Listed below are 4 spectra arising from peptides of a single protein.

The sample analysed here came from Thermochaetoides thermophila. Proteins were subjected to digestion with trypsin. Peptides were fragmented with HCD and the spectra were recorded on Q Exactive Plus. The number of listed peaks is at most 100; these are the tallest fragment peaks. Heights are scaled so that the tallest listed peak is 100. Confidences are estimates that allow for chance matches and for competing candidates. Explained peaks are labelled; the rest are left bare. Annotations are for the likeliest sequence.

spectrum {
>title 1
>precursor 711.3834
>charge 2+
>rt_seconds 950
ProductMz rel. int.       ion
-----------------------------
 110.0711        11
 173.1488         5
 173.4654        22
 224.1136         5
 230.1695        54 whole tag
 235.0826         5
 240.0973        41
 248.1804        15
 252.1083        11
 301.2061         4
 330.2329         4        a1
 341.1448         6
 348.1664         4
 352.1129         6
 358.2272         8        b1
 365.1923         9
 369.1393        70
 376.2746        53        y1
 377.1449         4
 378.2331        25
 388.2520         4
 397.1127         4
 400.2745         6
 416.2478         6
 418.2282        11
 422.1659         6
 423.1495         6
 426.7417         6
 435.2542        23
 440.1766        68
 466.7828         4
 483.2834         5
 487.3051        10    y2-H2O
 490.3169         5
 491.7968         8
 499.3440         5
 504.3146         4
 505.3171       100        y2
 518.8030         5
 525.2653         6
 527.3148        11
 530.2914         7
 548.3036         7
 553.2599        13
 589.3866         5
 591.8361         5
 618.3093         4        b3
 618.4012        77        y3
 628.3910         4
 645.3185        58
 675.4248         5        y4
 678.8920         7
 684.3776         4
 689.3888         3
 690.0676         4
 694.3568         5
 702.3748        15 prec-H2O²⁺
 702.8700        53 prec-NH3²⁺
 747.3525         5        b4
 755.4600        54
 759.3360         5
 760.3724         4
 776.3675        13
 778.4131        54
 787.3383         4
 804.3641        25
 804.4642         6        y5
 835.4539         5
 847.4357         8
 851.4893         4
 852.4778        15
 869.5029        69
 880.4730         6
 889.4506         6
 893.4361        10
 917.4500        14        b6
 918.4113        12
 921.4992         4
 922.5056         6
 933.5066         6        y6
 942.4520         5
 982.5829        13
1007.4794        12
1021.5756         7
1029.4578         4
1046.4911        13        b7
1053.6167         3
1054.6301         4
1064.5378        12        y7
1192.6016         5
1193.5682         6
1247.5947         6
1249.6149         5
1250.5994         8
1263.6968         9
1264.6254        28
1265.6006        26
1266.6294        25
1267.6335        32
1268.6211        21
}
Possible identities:
- (+229.16)-QMEEGLEK(+229.16) (0.90)

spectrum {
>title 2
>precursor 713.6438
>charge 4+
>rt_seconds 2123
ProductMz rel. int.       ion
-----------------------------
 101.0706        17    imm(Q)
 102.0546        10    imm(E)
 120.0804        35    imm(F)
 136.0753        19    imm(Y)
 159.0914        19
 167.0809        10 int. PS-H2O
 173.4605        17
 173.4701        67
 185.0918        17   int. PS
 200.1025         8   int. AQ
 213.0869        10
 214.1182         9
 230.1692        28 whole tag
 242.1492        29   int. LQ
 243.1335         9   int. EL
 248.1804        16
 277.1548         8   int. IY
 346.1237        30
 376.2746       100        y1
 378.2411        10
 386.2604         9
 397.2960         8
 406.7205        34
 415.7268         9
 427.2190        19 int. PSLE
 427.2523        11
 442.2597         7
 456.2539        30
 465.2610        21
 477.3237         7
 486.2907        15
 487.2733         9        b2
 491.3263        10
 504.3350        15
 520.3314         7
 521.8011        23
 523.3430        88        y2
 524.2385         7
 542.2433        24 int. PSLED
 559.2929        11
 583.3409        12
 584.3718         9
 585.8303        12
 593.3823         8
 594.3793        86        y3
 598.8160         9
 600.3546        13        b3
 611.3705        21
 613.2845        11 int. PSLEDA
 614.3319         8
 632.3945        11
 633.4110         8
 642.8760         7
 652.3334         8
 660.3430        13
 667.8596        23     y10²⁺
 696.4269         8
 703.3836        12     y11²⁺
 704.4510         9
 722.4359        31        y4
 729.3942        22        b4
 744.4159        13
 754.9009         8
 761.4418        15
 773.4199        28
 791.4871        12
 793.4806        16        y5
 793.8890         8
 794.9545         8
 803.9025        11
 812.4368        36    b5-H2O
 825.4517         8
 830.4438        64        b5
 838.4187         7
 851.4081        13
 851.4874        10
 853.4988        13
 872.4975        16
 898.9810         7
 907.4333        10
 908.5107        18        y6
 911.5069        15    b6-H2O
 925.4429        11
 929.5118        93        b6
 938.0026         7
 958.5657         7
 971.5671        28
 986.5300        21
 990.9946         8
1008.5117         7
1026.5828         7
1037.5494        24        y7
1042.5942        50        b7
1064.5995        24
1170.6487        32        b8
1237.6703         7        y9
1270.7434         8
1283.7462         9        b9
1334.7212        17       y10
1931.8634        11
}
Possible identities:
- (+229.16)-QELETVLQIYAPSLEDAQAFK(+229.16) (0.99)

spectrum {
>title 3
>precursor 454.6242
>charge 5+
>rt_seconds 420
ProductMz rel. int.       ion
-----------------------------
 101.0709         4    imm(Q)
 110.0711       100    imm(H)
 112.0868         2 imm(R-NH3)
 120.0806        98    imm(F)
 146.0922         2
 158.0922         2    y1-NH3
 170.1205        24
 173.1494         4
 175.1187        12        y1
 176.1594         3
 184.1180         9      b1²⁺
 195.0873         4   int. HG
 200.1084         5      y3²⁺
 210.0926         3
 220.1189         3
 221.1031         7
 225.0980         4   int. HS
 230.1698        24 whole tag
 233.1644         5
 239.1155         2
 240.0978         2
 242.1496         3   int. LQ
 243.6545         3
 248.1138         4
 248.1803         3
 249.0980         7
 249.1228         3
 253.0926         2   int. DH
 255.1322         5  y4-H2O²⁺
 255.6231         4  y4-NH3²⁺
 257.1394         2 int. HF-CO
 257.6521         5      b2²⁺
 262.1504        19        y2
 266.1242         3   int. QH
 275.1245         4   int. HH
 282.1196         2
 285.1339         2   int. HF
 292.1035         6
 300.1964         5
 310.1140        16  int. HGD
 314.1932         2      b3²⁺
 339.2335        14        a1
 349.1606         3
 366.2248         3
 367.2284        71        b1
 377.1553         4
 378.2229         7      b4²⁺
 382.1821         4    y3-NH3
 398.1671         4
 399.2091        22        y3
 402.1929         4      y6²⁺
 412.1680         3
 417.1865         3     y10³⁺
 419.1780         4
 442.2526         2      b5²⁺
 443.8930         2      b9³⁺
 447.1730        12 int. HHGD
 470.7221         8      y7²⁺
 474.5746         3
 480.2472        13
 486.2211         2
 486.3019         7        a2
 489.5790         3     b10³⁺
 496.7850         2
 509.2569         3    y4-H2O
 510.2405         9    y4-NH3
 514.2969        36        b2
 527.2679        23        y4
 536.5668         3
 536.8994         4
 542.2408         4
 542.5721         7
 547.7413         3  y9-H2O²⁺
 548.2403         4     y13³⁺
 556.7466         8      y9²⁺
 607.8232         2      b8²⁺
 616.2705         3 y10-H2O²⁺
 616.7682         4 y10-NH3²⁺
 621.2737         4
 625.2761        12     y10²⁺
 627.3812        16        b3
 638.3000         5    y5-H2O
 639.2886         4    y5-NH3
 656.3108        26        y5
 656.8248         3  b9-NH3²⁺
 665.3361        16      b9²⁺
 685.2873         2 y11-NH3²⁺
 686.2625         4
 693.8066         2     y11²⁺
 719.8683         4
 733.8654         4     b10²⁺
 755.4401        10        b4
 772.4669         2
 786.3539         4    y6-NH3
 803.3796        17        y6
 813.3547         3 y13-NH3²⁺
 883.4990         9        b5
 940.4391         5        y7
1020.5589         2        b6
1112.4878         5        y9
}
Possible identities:
- (+229.16)-HFLQQHHGDHFEQHSR (0.99)

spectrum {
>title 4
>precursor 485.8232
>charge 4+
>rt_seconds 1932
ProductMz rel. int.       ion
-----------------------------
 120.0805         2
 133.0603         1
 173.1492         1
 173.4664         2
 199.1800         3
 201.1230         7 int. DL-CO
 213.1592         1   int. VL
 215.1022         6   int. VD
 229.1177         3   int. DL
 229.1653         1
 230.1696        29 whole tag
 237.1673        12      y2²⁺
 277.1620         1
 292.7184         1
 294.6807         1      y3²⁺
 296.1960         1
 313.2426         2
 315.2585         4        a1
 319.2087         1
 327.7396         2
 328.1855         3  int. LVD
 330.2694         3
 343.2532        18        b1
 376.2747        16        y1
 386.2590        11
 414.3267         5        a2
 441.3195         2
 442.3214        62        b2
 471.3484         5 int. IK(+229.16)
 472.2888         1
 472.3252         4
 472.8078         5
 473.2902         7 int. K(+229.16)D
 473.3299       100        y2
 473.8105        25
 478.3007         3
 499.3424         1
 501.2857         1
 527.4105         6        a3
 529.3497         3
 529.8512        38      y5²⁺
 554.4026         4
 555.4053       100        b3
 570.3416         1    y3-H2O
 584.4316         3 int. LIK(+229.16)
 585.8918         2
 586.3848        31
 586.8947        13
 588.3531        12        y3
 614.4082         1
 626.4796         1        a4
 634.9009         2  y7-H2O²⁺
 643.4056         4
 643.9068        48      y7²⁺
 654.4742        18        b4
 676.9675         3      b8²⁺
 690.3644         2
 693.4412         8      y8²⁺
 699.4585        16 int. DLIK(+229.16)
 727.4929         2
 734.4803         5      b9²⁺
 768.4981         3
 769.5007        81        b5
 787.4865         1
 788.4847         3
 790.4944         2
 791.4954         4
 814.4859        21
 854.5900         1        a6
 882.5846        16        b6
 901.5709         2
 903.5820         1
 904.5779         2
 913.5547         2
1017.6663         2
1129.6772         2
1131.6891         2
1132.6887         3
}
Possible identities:
- (+229.16)-LVLVDLIK(+229.16)DPK(+229.16) (0.99)

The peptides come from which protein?
Phosphotransferase (CTHT_0014980, G0S1V6, Chaetomium thermophilum).

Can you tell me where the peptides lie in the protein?
QMEEGLEK (31-38), HFLQQHHGDHFEQHSR (117-132), LVLVDLIKDPK (315-325), QELETVLQIYAPSLEDAQAFK (378-398).

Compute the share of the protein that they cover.
They cover 10% of the protein, 56 of its 547 residues.